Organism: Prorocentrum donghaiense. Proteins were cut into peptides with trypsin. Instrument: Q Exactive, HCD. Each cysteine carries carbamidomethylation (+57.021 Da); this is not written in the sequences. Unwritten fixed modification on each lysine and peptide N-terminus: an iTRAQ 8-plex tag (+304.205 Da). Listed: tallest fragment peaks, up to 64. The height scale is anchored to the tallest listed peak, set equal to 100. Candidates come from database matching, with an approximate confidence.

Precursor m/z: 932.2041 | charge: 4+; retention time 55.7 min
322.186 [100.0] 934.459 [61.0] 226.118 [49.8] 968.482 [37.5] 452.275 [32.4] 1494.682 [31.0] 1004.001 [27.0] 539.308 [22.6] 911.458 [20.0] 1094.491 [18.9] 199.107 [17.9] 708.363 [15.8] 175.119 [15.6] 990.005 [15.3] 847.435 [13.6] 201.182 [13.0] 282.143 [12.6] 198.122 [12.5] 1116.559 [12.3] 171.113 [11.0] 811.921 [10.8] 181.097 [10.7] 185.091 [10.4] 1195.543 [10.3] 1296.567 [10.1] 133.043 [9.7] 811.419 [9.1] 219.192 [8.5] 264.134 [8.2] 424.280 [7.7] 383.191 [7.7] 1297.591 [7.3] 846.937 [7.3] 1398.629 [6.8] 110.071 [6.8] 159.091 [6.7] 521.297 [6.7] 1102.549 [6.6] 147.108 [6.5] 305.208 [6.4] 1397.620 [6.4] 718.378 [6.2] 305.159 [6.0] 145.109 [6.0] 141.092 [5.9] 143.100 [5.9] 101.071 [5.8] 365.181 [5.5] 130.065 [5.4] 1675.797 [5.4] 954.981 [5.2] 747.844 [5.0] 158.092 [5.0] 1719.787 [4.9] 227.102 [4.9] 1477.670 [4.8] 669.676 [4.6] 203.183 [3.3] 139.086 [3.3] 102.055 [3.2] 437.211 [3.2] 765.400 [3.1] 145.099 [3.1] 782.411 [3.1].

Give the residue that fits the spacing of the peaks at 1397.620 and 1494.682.
The gap is 97.062, which matches proline (P), residue mass 97.053.

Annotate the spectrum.
- 101.071: imm Q
- 102.055: imm E
- 133.043: imm C(cam)
- 158.092: y1-17
- 159.091: imm W
- 171.113: int(PT-28)
- 175.119: y1
- 181.097: int(PT-18)
- 185.091: int(SP)
- 198.122: int(PQ-28)
- 199.107: int(PT)
- 226.118: int(PQ)
- 227.102: int(PE)
- 305.159: y2-17
- 305.208: tag ion
- 322.186: y2
- 424.280: a1
- 437.211: y3
- 452.275: b1
- 521.297: b2-18
- 539.308: b2
- 708.363: y6
- 718.378: b10(2+)
- 747.844: y13(2+)
- 765.400: b4
- 811.419: b11(2+)
- 811.921: b11(2+) 13C
- 846.937: b12(2+)
- 847.435: b12(2+) 13C
- 911.458: b13(2+)
- 934.459: y8
- 968.482: b14(2+)
- 1004.001: b15(2+)
- 1094.491: y9
- 1116.559: b17(2+)
- 1195.543: y10
- 1296.567: y11
- 1397.620: y12
- 1398.629: y12 13C
- 1477.670: y13-17
- 1494.682: y13
- 1719.787: y15

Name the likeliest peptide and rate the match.
- FSPENFRPVGWAENAPQPTTTCPEGTLDFR | high